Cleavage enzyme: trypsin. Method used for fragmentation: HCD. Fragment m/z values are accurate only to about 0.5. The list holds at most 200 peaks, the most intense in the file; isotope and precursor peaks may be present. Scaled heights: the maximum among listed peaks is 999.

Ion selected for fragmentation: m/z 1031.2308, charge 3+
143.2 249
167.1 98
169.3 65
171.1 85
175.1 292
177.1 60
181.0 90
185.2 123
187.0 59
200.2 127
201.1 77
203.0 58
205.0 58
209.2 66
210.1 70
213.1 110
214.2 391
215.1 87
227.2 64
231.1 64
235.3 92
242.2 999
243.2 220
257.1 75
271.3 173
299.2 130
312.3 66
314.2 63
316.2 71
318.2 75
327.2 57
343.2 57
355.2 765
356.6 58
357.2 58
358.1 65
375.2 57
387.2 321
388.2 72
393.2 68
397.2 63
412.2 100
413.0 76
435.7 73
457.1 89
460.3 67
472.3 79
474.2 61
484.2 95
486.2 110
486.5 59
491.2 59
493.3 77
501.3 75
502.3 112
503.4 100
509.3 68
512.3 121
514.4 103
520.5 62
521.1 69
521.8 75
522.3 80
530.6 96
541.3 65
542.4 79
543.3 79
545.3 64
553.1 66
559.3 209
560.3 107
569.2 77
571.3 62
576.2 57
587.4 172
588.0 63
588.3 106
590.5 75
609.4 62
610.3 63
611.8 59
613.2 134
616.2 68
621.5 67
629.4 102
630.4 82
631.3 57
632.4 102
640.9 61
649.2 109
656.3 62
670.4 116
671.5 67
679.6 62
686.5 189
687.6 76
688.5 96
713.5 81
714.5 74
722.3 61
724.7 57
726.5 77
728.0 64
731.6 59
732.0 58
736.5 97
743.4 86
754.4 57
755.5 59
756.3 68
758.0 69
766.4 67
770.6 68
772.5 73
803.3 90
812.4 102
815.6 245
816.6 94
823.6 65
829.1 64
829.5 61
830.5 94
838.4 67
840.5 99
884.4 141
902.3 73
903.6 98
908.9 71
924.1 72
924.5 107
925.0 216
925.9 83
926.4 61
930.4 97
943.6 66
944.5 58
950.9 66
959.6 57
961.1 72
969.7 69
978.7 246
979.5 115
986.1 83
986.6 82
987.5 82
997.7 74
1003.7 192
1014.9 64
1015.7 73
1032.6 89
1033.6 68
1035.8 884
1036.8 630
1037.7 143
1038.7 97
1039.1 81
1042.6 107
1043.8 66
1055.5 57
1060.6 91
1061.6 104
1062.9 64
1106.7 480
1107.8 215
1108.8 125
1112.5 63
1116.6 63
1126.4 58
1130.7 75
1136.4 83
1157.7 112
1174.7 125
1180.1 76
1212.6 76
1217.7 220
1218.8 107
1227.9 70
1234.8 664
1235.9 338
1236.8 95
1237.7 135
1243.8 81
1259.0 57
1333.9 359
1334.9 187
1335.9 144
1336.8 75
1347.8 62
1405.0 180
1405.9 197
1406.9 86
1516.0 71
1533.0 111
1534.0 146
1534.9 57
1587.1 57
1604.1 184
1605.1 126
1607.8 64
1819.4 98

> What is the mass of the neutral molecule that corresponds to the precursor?
Mass (neutral) 3090.671 Da, computed as (m/z − 1.00728) × 3.

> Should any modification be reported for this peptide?
Yes, the peptide carries carbamidomethylation on the N-terminus.

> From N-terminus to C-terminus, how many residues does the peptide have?
30 residues in total.

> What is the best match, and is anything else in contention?
[+57.0215]-IALFGATGNTGLTTLAQAVQAGYEVTVLVR
Certainty: probable
Other possibilities: none

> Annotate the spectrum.
143.2 [a1], 171.1 [b1], 175.1 [y1], 214.2 [a2], 242.2 [b2], 355.2 [b3], 387.2 [y3], 388.2 [y3 isotope], 486.5 [y4], 502.3 [b4], 559.3 [b5], 587.4 [y5], 686.5 [y6], 687.6 [y6 isotope], 713.5 [b7-H2O], 731.6 [b7], 815.6 [y7], 816.6 [y7 isotope], 978.7 [y8], 979.5 [y8 isotope], 986.6 [b10-NH3], 1003.7 [b10], 1035.8 [y9], 1036.8 [y9 isotope], 1042.6 [b11-H2O], 1043.8 [b11-H2O isotope], 1060.6 [b11], 1106.7 [y10], 1107.8 [y10 isotope], 1217.7 [y11-NH3], 1218.8 [y11-NH3 isotope], 1234.8 [y11], 1235.9 [y11 isotope], 1333.9 [y12], 1334.9 [y12 isotope], 1405.0 [y13], 1405.9 [y13 isotope], 1533.0 [y14], 1604.1 [y15], 1605.1 [y15 isotope]

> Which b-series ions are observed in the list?
b1, b2, b3, b4, b5, b7, b10 and b11.